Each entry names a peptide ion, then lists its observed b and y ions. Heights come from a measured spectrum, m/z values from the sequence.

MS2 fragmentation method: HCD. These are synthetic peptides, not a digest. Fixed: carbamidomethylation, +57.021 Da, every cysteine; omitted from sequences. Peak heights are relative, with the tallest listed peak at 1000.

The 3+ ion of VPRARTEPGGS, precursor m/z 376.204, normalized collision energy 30
• 106.050	480 "y1+"
• 163.071	120 "y2+"
• 290.688	50 "b5++"
• 317.146	30 "y4+"
• 341.211	50 "b6++"
• 405.733	950 "b7++"
• 454.259	130 "b8++"
• 482.770	1000 "b9++"
• 511.281	900 "b10++"
• 514.268	90 "y10++"

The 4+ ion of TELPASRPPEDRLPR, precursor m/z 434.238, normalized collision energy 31
• 175.119	10 "y1+"
• 231.098	180 "b2+"
• 271.182	80 "y4++"
• 328.696	240 "y5++"
• 431.906	30 "y11+++"
• 464.257	1000 "y12+++"
• 490.270	50 "y8++"
• 501.951	530 "y13+++"
• 544.965	110 "y14+++"
• 611.836	10 "y10++"
• 647.355	30 "y11++"
• 695.881	100 "y12++"

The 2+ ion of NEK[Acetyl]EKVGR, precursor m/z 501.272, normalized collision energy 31
• 175.119	150 "y1+"
• 232.140	680 "y2+"
• 244.093	220 "b2+"
• 331.209	520 "y3+"
• 379.730	870 "y6++"
• 414.198	410 "b3+"
• 444.251	610 "y7++"
• 459.304	580 "y4+"
• 543.241	110 "b4+"
• 588.346	930 "y5+"
• 671.336	20 "b5+"
• 758.452	1000 "y6+"
• 770.404	110 "b6+"
• 827.426	20 "b7+"
• 887.495	90 "y7+"

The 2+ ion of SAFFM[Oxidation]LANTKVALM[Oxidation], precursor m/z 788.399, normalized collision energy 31
• 159.076	90 "b2+"
• 166.053	1000 "y1+"
• 279.137	590 "y2+"
• 306.145	560 "b3+"
• 350.174	170 "y3+"
• 449.243	110 "y4+"
• 453.213	120 "b4+"
• 562.296	70 "y10++"
• 577.338	170 "y5+"
• 600.249	150 "b5+"
• 635.830	60 "y11++"
• 649.334	140 "b12++"
• 678.385	180 "y6+"
• 713.333	80 "b6+"
• 784.370	80 "b7+"
• 792.428	380 "y7+"
• 863.466	640 "y8+"
• 898.413	50 "b8+"
• 976.550	400 "y9+"
• 999.460	70 "b9+"
• 1123.585	230 "y10+"
• 1270.653	90 "y11+"
• 1297.661	130 "b12+"
• 1410.745	50 "b13+"

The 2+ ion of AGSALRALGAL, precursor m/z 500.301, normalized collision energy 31
• 129.066	350 "b2+"
• 132.102	1000 "y1+"
• 203.139	310 "y2+"
• 216.098	150 "b3+"
• 260.160	110 "y3+"
• 287.135	50 "b4+"
• 370.724	30 "b8++"
• 399.235	110 "b9++"
• 434.754	30 "b10++"
• 556.320	140 "b6+"
• 600.383	330 "y6+"
• 627.357	140 "b7+"
• 713.467	510 "y7+"
• 740.441	730 "b8+"
• 784.504	300 "y8+"
• 797.463	710 "b9+"
• 868.500	870 "b10+"
• 871.536	250 "y9+"
• 928.557	160 "y10+"

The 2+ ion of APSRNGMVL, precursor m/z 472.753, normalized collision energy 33
• 132.102	280 "y1+"
• 169.097	30 "b2+"
• 231.170	170 "y2+"
• 292.151	40 "b6++"
• 412.230	30 "b4+"
• 437.234	70 "y8++"
• 526.273	10 "b5+"
• 583.295	130 "b6+"
• 714.335	1000 "b7+"
• 776.408	200 "y7+"
• 813.404	250 "b8+"
• 873.461	90 "y8+"

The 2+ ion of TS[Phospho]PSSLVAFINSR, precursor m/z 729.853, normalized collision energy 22
• 175.119	20 "y1+"
• 262.151	60 "y2+"
• 269.053	230 "b2+"
• 376.194	230 "y3+"
• 453.138	40 "b4+"
• 489.278	270 "y4+"
• 540.170	30 "b5+"
• 595.830	820 "y11++"
• 636.346	630 "y5+"
• 653.254	40 "b6+"
• 679.329	40 "y12++"
• 707.383	1000 "y6+"
• 752.323	110 "b7+"
• 806.452	620 "y7+"
• 823.360	110 "b8+"
• 919.536	240 "y8+"
• 970.428	70 "b9+"
• 1006.568	190 "y9+"
• 1083.512	70 "b10+"
• 1093.600	60 "y10+"
• 1190.653	250 "y11+"
• 1197.555	20 "b11+"